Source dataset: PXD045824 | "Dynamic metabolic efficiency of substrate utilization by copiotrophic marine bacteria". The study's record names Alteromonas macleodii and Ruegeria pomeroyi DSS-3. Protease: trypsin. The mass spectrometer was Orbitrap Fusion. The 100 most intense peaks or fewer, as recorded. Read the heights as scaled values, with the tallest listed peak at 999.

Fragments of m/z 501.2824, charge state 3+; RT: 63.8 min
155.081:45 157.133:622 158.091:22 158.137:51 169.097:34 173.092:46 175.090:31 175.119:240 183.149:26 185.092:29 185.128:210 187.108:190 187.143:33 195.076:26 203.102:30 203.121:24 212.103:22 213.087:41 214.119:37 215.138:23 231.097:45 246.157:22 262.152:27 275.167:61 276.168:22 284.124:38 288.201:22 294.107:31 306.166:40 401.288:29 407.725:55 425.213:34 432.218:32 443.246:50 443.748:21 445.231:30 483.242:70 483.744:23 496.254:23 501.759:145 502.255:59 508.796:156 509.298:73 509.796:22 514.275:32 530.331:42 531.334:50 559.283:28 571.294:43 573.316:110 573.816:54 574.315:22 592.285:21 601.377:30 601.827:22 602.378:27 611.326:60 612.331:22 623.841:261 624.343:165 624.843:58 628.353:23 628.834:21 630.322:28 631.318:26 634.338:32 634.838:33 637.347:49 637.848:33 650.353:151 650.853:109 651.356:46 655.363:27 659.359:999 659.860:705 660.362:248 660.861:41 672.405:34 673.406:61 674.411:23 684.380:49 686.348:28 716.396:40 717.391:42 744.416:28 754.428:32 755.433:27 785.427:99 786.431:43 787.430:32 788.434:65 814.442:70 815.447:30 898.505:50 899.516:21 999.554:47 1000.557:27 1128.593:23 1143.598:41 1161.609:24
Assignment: AIATETLTLRQER, confident
Monoisotopic mass: 1500.8260 Da | Error: -0.4 ppm | Share of listed intensity explained: 69% | Cleavages seen: 6 of 12 | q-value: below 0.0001 | Protein: Peptidyl-dipeptidase, putative (SPO0414, Q5LWC8) | Location: 256-268 | Stretches of unproven order: A1-I2, T6-R10, Q11-E12
Fragment annotation:
y11^2 659.359
y11^2 M+1 659.860
a2 157.133
y10^2 623.841
y11^2 M+2 660.362
y1 175.119
b2 185.128
y10^2 M+1 624.343
y8^2 508.796
y11-H2O^2 650.353
y9^2 573.316
y11-H2O^2 M+1 650.853
y6-NH3 785.427
y8^2 M+1 509.298
y10^2 M+2 624.843
y9^2 M+1 573.816
a2 M+1 158.137
y7-NH3 898.505
y5-NH3 684.380
y8-NH3 999.554
y11-H2O^2 M+2 651.356
int. AT 173.092
int. AT-H2O 155.081
int. TE 231.097
y6-NH3 M+1 786.431
y4-NH3 571.294
y11^2 M+3 660.861
int. TE-H2O 213.087
int. TL-CO 187.143
y3 432.218
int. TETL 445.231
int. TE-CO 203.102
b12-H2O^2 655.363
y8-NH3 M+1 1000.557
y9-NH3 1128.593
int. TL 215.138
y1-NH3 158.091
y8^2 M+2 509.796
y9^2 M+2 574.315
y7-NH3 M+1 899.516
Likely co-fragmented peptide: NPDAAELIR/2 at m/z 499.77, with b2 212.103, y2 288.201, y3 401.288, y4 530.331, y6 672.405, y7 787.430